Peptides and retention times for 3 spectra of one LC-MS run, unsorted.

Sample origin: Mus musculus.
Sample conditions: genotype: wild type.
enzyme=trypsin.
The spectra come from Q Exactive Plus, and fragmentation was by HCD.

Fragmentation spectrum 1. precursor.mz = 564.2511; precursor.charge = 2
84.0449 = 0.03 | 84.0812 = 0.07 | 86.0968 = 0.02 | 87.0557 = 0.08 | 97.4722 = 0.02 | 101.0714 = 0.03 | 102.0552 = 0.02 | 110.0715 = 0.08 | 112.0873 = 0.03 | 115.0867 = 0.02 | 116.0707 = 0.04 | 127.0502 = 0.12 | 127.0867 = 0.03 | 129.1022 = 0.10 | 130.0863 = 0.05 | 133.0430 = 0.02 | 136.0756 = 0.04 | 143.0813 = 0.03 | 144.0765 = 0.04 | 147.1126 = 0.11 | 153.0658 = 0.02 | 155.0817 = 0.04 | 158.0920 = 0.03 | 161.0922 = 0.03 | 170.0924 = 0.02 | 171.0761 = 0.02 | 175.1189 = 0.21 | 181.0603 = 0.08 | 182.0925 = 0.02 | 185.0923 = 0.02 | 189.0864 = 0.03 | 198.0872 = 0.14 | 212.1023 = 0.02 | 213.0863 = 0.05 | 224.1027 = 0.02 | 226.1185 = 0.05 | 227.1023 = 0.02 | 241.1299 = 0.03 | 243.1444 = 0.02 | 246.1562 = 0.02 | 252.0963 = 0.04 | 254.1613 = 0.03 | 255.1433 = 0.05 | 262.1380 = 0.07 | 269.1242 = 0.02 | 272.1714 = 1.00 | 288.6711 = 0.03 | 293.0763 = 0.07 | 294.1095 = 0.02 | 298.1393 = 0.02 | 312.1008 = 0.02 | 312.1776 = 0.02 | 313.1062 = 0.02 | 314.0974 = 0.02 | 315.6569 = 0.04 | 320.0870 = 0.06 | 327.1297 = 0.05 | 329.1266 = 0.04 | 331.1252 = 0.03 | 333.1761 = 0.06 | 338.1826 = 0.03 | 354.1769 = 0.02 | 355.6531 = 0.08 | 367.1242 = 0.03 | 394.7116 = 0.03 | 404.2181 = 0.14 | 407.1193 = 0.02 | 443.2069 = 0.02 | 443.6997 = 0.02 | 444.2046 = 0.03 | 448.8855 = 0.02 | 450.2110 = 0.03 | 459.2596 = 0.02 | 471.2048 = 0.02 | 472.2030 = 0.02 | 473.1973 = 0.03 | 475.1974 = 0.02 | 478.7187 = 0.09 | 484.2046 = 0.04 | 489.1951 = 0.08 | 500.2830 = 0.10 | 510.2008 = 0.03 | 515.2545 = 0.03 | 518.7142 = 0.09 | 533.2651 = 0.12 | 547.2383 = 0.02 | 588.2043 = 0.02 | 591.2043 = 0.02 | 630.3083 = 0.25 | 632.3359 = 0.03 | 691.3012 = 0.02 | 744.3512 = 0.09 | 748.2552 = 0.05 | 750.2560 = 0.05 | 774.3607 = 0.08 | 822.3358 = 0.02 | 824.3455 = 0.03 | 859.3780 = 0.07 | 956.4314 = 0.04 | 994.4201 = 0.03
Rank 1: (cam)-NPDNPEAADK, highly likely, 85%
Annotation: 630.3083 (y6); 404.2181 (y4); 147.1126 (y1); 129.1022 (y1-H2O); 478.7187 (y9++); 744.3512 (y7); 87.0557 (immonium N); 859.3780 (y8); 84.0812 (immonium K-NH3); 262.1380 (y2); 333.1761 (y3); 130.0863 (y1-NH3); 327.1297 (internal-PDN); 144.0765 (a1); 484.2046 (internal-PEAAD); 315.6569 (y6++); 956.4314 (y9); 252.0963 (b2-NH3); 84.0449 (immonium E-H2O); 367.1242 (b3-NH3); 241.1299 (a2); 102.0552 (immonium E); 298.1393 (internal-PEA); 269.1242 (b2)
tR = 23.4 min

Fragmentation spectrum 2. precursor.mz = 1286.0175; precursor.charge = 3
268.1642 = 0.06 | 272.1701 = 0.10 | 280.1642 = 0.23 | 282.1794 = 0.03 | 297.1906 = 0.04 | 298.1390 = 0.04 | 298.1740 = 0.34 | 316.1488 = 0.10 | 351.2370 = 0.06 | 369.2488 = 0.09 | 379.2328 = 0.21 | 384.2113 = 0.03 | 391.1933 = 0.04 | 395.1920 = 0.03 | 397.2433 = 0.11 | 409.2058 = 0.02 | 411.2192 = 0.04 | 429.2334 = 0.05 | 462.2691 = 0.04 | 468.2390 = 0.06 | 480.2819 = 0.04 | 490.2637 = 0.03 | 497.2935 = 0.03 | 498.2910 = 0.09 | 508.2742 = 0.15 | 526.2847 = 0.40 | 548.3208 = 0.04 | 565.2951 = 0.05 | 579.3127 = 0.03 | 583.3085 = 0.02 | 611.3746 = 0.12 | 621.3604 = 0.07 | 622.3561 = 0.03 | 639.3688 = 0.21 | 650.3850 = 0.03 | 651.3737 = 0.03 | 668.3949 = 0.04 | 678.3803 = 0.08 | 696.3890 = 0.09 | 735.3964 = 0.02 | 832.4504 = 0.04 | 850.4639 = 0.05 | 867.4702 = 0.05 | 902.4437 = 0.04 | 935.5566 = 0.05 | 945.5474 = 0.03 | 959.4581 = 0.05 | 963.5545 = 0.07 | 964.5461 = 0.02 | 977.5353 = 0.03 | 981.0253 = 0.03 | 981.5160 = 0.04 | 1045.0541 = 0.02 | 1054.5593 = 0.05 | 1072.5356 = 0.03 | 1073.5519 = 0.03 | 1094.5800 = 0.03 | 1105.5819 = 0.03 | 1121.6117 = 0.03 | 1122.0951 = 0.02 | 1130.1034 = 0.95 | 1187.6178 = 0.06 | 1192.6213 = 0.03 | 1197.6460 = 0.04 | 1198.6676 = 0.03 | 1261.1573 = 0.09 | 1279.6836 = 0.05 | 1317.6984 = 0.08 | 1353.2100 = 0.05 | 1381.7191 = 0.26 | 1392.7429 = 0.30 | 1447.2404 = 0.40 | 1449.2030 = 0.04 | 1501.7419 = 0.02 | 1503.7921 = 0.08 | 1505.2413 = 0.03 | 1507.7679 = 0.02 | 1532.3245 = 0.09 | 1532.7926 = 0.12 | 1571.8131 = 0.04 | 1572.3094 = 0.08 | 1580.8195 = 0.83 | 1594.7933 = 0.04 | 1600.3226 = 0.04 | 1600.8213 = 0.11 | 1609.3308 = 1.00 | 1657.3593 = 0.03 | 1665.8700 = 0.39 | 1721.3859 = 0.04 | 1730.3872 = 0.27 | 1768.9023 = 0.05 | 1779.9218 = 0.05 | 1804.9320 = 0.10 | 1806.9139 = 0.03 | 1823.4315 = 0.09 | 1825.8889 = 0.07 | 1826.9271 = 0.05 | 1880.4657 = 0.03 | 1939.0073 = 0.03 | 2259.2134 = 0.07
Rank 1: PLSVELGPGIMGAIFDGIQRPLSDISSQTQSIYIPR, almost certain, 99%
Annotation: 1609.3308 (y30++); 1130.1034 (y20++); 1580.8195 (y29++); 1447.2404 (y26++); 526.2847 (b5); 1665.8700 (y31++); 298.1740 (b3); 1392.7429 (y12); 1730.3872 (y32++); 1381.7191 (y25++); 280.1642 (b3-H2O); 639.3688 (b6); 379.2328 (b4-H2O); 508.2742 (b5-H2O); 611.3746 (a6); 1600.8213 (y30-NH3++); 397.2433 (b4); 1804.9320 (y16); 316.1488 (internal-SVE); 272.1701 (y2); 369.2488 (a4); 498.2910 (a5); 1823.4315 (y34++); 1261.1573 (y22++); 696.3890 (b7); 678.3803 (b7-H2O); 1572.3094 (y29-NH3++); 1503.7921 (y27++); 1317.6984 (y23++); 621.3604 (b6-H2O); 2259.2134 (y20); 963.5545 (b10); 268.1642 (internal-LGP); 1187.6178 (y21++); 1353.2100 (y24++); 429.2334 (internal-LSVE); 935.5566 (a10); 1779.9218 (y33++); 850.4639 (b9); 1594.7933 (y14); 1721.3859 (y32-H2O++); 298.1390 (internal-SVE-H2O); 668.3949 (a7); 832.4504 (b9-H2O); 548.3208 (y4); 1600.3226 (y30-H2O++); 1571.8131 (y29-H2O++); 977.5353 (y8); 1657.3593 (y31-NH3++); 945.5474 (b10-H2O); 1192.6213 (y10); 1094.5800 (b11); 981.0253 (y17++); 1105.5819 (y9); 1507.7679 (y13); 1045.0541 (y18++)
tR = 167.4 min

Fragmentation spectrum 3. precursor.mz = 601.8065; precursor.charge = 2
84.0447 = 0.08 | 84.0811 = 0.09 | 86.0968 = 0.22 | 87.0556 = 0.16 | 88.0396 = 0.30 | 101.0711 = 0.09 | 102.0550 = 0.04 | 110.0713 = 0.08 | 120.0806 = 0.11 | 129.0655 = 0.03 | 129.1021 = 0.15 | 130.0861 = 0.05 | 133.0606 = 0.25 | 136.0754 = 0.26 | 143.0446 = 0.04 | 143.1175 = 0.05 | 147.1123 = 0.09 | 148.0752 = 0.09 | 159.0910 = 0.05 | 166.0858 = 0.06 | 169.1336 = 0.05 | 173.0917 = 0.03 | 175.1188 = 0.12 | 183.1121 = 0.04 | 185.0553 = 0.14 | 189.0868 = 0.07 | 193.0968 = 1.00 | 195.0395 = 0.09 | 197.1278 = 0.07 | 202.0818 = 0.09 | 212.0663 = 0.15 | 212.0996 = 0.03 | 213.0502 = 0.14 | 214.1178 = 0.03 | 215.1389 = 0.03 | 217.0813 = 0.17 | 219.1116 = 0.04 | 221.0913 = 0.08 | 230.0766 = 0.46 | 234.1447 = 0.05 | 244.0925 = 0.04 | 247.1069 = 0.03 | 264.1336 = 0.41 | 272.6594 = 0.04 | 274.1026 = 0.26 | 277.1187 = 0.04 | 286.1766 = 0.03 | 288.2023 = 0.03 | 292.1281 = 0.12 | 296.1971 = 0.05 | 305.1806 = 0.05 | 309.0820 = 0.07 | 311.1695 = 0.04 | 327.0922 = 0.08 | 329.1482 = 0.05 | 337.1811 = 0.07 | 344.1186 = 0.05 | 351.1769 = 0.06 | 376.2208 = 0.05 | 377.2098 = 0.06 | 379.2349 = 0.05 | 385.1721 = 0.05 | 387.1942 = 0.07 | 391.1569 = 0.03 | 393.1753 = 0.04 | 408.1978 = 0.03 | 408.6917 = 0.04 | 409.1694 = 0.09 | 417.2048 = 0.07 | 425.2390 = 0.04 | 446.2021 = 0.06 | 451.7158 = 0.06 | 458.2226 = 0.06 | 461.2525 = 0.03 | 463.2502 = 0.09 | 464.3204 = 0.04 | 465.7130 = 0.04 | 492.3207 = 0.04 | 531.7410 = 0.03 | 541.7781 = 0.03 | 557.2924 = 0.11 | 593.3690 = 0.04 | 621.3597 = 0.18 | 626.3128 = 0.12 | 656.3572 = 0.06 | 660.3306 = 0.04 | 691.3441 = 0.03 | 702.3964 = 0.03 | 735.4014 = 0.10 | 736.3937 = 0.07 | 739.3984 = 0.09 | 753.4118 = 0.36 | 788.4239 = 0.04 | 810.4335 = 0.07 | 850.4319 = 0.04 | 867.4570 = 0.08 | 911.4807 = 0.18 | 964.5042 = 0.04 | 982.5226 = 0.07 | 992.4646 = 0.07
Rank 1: (cam)-YATALYSAASK, highly likely, 90%
Annotation: 193.0968 (a1); 264.1336 (a2); 136.0754 (immonium Y); 86.0968 (immonium L/I); 911.4807 (y9); 129.1021 (y1-H2O); 626.3128 (y6); 292.1281 (b2); 463.2502 (y5); 739.3984 (y7); 84.0811 (immonium K-NH3); 147.1123 (y1); 221.0913 (b1); 810.4335 (y8); 982.5226 (y10); 446.2021 (b4-H2O); 305.1806 (y3); 234.1447 (y2); 376.2208 (y4); 130.0861 (y1-NH3); 964.5042 (y10-H2O); 393.1753 (b3); 286.1766 (internal-TAL)
tR = 62.0 min